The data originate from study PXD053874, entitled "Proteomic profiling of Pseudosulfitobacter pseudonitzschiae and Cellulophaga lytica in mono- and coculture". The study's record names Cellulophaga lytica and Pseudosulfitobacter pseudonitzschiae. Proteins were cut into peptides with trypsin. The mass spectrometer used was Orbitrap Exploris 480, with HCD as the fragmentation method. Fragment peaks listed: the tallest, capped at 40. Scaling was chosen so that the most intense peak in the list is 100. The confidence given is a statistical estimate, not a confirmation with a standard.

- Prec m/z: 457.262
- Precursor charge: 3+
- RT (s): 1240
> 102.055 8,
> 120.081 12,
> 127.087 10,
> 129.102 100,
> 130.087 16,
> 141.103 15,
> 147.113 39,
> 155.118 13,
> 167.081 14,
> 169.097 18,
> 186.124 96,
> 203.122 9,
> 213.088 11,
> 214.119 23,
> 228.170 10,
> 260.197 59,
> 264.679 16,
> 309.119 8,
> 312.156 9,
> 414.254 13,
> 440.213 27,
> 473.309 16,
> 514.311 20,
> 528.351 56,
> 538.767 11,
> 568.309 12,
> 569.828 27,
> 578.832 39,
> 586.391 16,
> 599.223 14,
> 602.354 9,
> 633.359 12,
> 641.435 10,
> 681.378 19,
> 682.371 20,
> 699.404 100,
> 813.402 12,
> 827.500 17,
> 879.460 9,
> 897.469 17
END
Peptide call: NVETVKPGGLDLK 0.99
Chemical formula: C60H104N16O20
Monoisotopic mass: 1368.7613 Da
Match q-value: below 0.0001
Protein: Small ribosomal subunit protein uS5 (rpsE, F0RF09)
Position in protein: 7-19
Neutral mass: 1368.764 Da
Stretches of unproven order: N1-V2, T4-V5, G8-D11
Assigned peaks: E immonium = 102.055; y1-H2O = 129.102; y1-NH3 = 130.087; y1 = 147.113; a2 = 186.124; b2 = 214.119; VK internal = 228.170; y2 = 260.197; y8++ = 414.254; PGGLD internal = 440.213; y10++ = 514.311; y11-H2O++ = 569.828; y11++ = 578.832; y6 = 602.354; y7-NH3 = 682.371; y7 = 699.404; y8 = 827.500